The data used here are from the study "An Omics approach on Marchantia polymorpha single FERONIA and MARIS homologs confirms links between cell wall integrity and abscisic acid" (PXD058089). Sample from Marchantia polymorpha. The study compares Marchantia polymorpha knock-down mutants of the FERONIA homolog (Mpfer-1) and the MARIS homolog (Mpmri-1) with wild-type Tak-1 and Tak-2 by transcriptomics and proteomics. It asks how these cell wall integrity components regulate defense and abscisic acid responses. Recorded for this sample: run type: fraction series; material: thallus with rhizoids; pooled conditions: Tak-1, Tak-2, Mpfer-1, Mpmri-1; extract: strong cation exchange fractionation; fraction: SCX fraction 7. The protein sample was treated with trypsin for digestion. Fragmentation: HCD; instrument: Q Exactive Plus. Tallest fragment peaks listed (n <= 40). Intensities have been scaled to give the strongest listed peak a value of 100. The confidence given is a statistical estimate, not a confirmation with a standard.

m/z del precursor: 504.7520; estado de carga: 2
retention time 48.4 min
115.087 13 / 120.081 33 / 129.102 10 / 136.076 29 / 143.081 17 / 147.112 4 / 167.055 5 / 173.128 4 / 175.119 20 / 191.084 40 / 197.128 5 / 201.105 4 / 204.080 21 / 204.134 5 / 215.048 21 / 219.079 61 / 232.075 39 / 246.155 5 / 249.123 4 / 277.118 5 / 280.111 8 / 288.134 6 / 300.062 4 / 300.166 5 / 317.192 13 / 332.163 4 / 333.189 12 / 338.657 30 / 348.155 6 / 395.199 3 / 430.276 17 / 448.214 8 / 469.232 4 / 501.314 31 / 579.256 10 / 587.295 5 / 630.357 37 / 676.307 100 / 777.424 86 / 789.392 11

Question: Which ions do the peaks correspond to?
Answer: 175.119 (y1 +R) | 246.155 (y2 +A) | 317.192 (y3 +A) | 430.276 (y4 +I) | 501.314 (y5 +A) | 630.357 (y6 +E) | 777.424 (y7 +F) | 469.232 (y8 2+ +C[Carbamidomethyl]) | 232.075 (b2 +AC[Carbamidomethyl]) | 300.166 (y3-NH3) | 204.080 (a2) | 115.087 (internal-AA-CO) | 143.081 (internal-AA) | 249.123 (internal-FE-CO) | 277.118 (internal-FE) | 348.155 (internal-FEA) | 120.081 (imm. F)

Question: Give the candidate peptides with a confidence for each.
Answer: AC[Carbamidomethyl]FEAIAAR
Confidence: 0.99

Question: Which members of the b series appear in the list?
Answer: b2.

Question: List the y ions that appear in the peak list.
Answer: y1, y2, y3, y4, y5, y6, y7 and y8.

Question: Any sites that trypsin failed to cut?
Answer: The peptide contains none.